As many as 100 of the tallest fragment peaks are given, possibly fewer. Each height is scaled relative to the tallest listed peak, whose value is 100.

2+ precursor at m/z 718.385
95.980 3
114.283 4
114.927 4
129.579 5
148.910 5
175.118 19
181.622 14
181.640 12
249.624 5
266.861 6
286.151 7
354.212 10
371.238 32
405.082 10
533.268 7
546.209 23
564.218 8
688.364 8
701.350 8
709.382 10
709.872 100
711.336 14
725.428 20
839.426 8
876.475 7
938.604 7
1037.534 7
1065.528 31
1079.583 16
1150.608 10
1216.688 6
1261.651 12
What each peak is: y1 +R (175.12) | y3 +PV (371.24) | y6 +KPE (725.43) | y10 (1079.58) | y11 +A (1150.61) | b2 +RE (286.15) | b7 (711.34) | b8 +K (839.43) | b10 +PE (1065.53) | b10(2+) (533.27) | b12 +PV (1261.65) | y3-NH3 (354.21) | a10 (1037.53) | precursor-H2O(2+) (709.38) | precursor-NH3(2+) (709.87)
Putative peptide: REAPAGEKPEPVR
Estimated probability: 99%
Formula: C61H102N20O20; Intensity explained: 69%; Cleavages seen: 6 of 12; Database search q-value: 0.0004; Neutral mass: 1434.755 Da; Residues whose order the peaks leave open: R1-E2, P4-E7, P9-E10, P11-V12

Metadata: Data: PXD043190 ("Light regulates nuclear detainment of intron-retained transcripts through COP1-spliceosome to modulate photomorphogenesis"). The sample was prepared from Arabidopsis thaliana. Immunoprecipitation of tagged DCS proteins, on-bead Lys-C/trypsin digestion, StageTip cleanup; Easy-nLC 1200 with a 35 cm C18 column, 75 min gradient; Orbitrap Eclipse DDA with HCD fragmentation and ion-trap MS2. The digesting enzyme was trypsin. The data were collected using HCD fragmentation.